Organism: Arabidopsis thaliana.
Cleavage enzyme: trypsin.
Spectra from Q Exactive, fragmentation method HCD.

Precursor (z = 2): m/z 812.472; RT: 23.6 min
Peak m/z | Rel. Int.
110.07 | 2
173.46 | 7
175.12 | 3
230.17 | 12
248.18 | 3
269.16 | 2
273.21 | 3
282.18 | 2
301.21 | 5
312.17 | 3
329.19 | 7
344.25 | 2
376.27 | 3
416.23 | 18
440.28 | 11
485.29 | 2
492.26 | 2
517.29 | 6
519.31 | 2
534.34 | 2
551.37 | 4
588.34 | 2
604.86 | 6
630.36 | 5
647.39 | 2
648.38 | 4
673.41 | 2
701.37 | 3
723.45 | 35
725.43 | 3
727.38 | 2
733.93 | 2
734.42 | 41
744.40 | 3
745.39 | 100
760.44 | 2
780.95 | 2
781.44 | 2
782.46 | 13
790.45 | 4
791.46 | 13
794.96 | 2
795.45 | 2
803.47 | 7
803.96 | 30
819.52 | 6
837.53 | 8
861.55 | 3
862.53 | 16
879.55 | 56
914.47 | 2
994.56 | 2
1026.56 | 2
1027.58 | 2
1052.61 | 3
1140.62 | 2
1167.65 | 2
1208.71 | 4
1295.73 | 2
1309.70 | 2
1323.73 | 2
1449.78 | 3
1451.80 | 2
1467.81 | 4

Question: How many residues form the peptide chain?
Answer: Residues: 13.

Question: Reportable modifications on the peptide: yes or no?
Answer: Yes. Modification list: a TMT 6/10/11-plex tag on the N-terminus.

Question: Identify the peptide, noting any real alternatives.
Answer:
1. [+229.1629]-ADTLDPALLRPGR: 99%

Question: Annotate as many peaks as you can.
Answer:
745.39	b5
879.55	y8
803.96	precursor-NH3++
416.23	b2
862.53	y8-NH3
230.17	tag ion
440.28	y8++
329.19	y3
803.47	precursor-H2O++
517.29	b3
604.86	y11++
301.21	b1
630.36	b4
648.38	b10++
551.37	int(PALLR)
1208.71	y11
312.17	y3-NH3
273.21	a1
725.43	b12++
175.12	y1
282.18	int(PAL)
1295.73	b10
1323.73	y12
1026.56	b8
727.38	b5-H2O
994.56	y9
485.29	y4

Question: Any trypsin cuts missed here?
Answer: Count: 0.

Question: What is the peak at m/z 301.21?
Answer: mz=301.21; ion=b1; description=the first residue (A), charge 1+

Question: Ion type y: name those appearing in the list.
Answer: y1, y3, y4, y8, y9, y11 and y12.